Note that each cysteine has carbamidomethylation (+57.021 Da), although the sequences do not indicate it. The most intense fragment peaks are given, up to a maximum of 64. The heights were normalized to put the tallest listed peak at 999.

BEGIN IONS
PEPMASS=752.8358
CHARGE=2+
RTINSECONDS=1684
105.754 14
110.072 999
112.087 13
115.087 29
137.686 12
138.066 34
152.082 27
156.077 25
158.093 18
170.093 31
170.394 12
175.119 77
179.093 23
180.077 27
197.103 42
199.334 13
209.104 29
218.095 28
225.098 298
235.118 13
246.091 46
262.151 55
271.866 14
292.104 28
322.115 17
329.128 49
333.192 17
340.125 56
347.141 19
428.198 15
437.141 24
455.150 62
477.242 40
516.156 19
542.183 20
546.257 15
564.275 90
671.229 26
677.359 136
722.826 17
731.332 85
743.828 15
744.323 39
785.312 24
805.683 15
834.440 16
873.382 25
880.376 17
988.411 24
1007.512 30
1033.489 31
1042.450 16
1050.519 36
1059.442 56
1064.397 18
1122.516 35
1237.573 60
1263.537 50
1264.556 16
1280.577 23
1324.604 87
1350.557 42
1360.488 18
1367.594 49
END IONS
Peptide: HSDDSER(+0.98)LSGSASR
Reliability: 0.90
Alternative assignments: none
Calculated monoisotopic mass: 1503.6550 Da; Precursor mass error: +1.4 ppm; Explained intensity: 67%; Backbone bonds with an ion: 12 of 13; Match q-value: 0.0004; Protein match: Filaggrin (FLG, P20930); Position in protein: 1279-1292; Neutral mass: 1503.657 Da; Stretches of unproven order: G10-S11
Peaks accounted for: immonium H at 110.072, b2 at 225.098, y7 at 677.359, y6 at 564.275, y1 at 175.119, b4 at 455.150, b3 at 340.125, y2 at 262.151, y12-NH3 at 1263.537, y13 at 1367.594, a2 at 197.103, y5 at 477.242, prec-NH3^2 at 744.323, y10 at 1050.519, y10-NH3 at 1033.489, b6 at 671.229, b4-H2O at 437.141, y12 at 1280.577, b5 at 542.183, y1-NH3 at 158.093, b3-H2O at 322.115, y3 at 333.192, y8 at 834.440, prec-H2O^2 at 743.828, y6-H2O at 546.257, immonium R-NH3 at 112.087

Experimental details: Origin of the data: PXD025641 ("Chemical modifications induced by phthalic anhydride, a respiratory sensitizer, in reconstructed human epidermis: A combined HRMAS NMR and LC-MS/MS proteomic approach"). The specimen is from Homo sapiens. The sample: material: reconstructed human epidermis; treatment: phthalic anhydride (13C). The protein sample was treated with trypsin for digestion. Run on Q Exactive HF.